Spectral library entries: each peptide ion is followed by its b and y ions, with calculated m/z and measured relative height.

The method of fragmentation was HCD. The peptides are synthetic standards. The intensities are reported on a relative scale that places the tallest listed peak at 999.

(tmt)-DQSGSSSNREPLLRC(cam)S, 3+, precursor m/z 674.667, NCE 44
(106.050 80) y1+
(266.081 460) y2+
(345.197 829) b1+
(373.205 50) y6++
(422.182 220) y3+
(473.256 400) b2+
(535.266 190) y4+
(560.288 250) b3+
(572.798 40) y9++
(574.778 280) b9++
(616.314 70) y10++
(617.309 460) b4+
(639.300 350) b10++
(648.350 140) y5+
(659.830 50) y11++
(687.826 230) b11++
(703.346 50) y12++
(704.341 390) b5+
(731.857 60) y13++
(744.368 270) b12++
(745.403 999) y6+
(775.373 70) y14++
(791.373 190) b6+
(800.910 110) b13++
(839.402 200) y15++
(874.445 190) y7+
(878.405 120) b7+
(992.448 120) b8+

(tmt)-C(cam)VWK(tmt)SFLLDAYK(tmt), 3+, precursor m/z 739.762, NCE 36
(376.276 509) y1+
(390.201 320) b1+
(489.269 220) b2+
(516.807 150) b4++
(539.339 300) y2+
(560.323 350) b5++
(610.376 809) y3+
(633.857 579) b6++
(690.399 709) b7++
(725.403 500) y4+
(746.941 430) b8++
(771.968 110) y9++
(804.455 999) b9++
(838.487 390) y5+
(839.973 250) b10++
(865.008 280) y10++
(914.542 190) y11++
(921.505 120) b11++
(951.571 220) y6+
(1032.606 490) b4+
(1098.640 120) y7+
(1119.639 100) b5+
(1185.672 190) y8+
(1607.902 50) b9+

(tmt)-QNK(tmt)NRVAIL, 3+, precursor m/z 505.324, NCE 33
(132.102 777) y1+
(245.186 629) y2+
(358.229 370) b1+
(415.268 999) b3++
(472.290 481) b4++
(521.850 185) y7++
(550.340 148) b5++
(578.872 666) y8++
(599.875 185) b6++
(635.393 555) b7++
(685.436 148) y6+
(691.935 592) b8++

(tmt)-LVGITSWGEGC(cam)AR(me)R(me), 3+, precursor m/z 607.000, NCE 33
(189.135 759) y1+
(215.648 30) y3++
(324.174 999) y5++
(343.254 609) b1+
(388.695 50) y6++
(417.206 150) y7++
(442.323 250) b2+
(499.344 360) b3+
(510.246 100) y8++
(553.762 110) y9++
(604.285 120) y10++
(612.428 619) b4+
(647.341 140) y5+
(689.338 430) y12++
(713.476 450) b5+
(738.872 679) y13++
(800.508 649) b6+
(815.932 350) b13++
(1172.651 140) b9+